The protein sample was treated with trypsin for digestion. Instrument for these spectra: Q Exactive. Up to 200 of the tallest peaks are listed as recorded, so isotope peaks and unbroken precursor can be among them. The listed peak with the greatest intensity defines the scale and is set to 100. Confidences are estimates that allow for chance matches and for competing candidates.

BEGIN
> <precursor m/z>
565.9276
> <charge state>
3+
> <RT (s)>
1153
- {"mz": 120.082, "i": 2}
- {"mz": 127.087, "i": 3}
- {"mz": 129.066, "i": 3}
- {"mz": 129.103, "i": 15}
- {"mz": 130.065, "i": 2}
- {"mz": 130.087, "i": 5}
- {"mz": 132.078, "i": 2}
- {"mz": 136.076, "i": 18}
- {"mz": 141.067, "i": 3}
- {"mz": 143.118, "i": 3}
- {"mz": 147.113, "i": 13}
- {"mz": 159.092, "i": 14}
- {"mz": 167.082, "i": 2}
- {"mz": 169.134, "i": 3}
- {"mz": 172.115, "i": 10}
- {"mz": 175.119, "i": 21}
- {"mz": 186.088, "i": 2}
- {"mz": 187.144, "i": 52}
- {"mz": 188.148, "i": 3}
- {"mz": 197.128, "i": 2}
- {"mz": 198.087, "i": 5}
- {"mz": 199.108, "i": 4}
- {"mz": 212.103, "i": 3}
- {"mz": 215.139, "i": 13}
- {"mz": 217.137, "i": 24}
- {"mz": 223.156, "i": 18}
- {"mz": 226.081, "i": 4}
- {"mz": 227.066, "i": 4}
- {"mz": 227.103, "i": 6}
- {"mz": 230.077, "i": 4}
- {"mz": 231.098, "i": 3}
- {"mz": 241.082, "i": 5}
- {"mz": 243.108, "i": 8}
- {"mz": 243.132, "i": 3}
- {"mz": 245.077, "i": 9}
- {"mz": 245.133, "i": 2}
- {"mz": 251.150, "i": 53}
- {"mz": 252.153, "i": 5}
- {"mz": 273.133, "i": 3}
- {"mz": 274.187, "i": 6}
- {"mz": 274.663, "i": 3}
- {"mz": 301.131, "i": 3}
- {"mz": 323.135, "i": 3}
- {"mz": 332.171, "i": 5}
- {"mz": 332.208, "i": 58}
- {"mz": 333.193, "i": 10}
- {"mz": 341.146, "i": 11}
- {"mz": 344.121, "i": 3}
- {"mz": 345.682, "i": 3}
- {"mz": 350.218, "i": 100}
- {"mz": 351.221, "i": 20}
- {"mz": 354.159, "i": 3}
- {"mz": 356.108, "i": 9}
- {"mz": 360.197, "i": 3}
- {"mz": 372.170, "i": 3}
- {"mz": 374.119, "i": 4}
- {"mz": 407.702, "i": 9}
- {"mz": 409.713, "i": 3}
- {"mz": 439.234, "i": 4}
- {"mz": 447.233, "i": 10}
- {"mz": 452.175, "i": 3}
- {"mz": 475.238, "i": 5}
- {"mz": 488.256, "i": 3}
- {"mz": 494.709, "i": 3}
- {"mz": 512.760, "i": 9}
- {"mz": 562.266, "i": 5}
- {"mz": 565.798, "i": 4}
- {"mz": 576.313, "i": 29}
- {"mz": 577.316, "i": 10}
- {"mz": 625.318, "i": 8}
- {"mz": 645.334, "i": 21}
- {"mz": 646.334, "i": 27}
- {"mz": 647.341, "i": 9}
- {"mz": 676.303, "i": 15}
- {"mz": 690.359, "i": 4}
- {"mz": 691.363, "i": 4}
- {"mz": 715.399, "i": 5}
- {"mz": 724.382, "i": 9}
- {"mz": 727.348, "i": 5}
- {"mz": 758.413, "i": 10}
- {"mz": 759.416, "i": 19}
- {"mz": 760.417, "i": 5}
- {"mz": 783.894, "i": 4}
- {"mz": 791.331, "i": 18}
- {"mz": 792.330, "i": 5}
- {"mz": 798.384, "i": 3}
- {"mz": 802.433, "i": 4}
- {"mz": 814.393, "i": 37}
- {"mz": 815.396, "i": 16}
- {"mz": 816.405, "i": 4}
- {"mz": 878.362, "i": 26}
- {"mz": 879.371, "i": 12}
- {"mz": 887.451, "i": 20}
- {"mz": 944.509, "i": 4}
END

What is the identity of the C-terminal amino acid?
Residue: lysine (K).

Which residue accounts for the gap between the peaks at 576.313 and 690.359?
They sit 114.046 apart, and that matches asparagine (N) (residue mass 114.043).

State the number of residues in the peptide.
A total of 14 residues.

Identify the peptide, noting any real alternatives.
HLVPENQSDNDNWK
Confidence: 99%
Competing matches: none close

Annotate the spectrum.
mz,ion
147.113,y1 +K
333.193,y2 +W
447.233,y3 +N
562.266,y4 +D
676.303,y5 +N
791.331,y6 +D
878.362,y7 +S
251.150,b2 +HL
350.218,b3 +V
576.313,b5 +PE
690.359,b6 +N
345.682,b6^2
409.713,b7^2 +Q
129.103,y1-H2O
130.087,y1-NH3
494.709,y8-H2O^2
332.208,b3-H2O
887.451,b8-H2O
223.156,a2
169.134,VP-CO internal
197.128,VP internal
199.108,PE-CO internal
227.103,PE internal
230.077,DN internal
243.108,NQ internal
273.133,NW-CO internal
301.131,NW internal
323.135,PEN-H2O internal
341.146,PEN internal
344.121,NDN internal
159.092,imm(W)
252.153,b2 M+1
351.221,b3 M+1
577.316,b5 M+1
792.330,y6 M+1
879.371,y7 M+1